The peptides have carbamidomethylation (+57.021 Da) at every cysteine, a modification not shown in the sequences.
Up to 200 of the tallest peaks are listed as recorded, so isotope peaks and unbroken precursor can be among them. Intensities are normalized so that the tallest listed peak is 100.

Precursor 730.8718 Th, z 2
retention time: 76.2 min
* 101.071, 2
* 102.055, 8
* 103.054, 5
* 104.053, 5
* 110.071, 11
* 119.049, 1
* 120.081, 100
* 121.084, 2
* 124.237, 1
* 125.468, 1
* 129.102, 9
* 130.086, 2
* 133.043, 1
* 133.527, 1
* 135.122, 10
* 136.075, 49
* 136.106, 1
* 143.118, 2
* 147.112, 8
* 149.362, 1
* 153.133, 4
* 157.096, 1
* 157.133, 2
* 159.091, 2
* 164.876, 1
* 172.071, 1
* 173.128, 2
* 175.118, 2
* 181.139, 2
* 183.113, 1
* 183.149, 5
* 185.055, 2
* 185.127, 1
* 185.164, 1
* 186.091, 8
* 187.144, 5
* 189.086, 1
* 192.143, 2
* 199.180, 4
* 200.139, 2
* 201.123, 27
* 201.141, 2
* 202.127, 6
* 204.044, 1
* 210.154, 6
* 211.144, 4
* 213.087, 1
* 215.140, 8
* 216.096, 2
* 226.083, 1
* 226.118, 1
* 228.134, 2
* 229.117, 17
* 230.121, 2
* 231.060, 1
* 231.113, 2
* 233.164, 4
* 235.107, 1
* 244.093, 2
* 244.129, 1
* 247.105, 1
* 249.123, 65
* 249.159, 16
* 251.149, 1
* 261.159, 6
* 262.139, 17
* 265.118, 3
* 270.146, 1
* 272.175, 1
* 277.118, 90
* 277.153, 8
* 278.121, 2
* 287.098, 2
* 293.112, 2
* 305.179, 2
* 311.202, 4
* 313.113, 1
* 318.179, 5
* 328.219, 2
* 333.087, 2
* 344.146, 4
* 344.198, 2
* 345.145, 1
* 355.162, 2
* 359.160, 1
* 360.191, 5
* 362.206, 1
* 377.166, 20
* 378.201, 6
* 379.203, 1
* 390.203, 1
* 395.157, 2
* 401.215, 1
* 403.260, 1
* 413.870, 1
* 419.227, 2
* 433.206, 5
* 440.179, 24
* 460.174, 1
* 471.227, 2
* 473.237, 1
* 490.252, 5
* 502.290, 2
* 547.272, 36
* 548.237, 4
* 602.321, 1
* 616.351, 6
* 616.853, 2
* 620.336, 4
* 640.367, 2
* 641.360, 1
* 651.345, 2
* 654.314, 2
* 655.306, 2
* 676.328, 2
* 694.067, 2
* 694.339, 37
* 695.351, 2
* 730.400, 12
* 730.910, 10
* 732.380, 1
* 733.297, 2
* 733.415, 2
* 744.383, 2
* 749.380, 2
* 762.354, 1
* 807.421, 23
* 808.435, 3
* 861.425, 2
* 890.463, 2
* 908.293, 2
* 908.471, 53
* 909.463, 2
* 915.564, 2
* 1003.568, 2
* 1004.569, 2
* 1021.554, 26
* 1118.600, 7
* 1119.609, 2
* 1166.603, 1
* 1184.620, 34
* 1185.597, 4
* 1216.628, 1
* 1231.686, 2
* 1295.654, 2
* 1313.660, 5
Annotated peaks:
120.081: imm(F)
277.118: b2
249.123: a2
908.471: y8
136.075: imm(Y)
694.339: y6
547.272: y5
1184.620: y10
201.123: internal ID-CO
1021.554: y9
440.179: b3
807.421: y7
377.166: y3
262.139: y2
229.117: internal ID
249.159: internal YL-CO
129.102: y1-H2O
277.153: internal YL
215.140: internal LT
147.112: y1
102.055: imm(E)
202.127: internal ID-CO isotope
261.159: internal LF
378.201: internal YLT
490.252: y4
1313.660: y11
318.179: internal LFG
360.191: internal YLT-H2O
433.206: internal FGID
187.144: internal LT-CO
344.146: internal IDD
233.164: internal LF-CO
265.118: internal EY-CO
130.086: y1-NH3
419.227: internal TLFG
293.112: internal EY
676.328: y6-H2O
121.084: imm(F) isotope
890.463: y8-H2O
230.121: internal ID isotope
344.198: internal TLF-H2O
654.314: b5
278.121: b2 isotope
749.380: b6-H2O
1295.654: y11-H2O
1166.603: y10-H2O
345.145: internal IDD isotope
244.129: y2-H2O
379.203: internal YLT isotope
362.206: internal TLF
231.060: internal DD
Plausible peptides:
#1 FEYLTLFGIDDK, probability 99%
Calculated monoisotopic mass: 1459.7235 Da
Precursor mass error: +3.8 ppm
Bond coverage: 11 of 11
Protein match: Histidine--tRNA ligase, cytoplasmic (HARS1, P12081)
Protein positions: 306-317
Taxon: Homo sapiens
Observed mass: 1459.729 Da

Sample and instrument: The sample is from Homo sapiens. Sample details: strain: HCA2-hTert; material: primary fibroblasts; genotype: ATG7 knockout; treatment: heavy SILAC labeling (13C6 Arg, 13C6 Lys); time: 2 days of labeling; medium: SILAC MEM with 15% dialyzed FBS; setting: confluent quiescent culture. Fragmentation by HCD.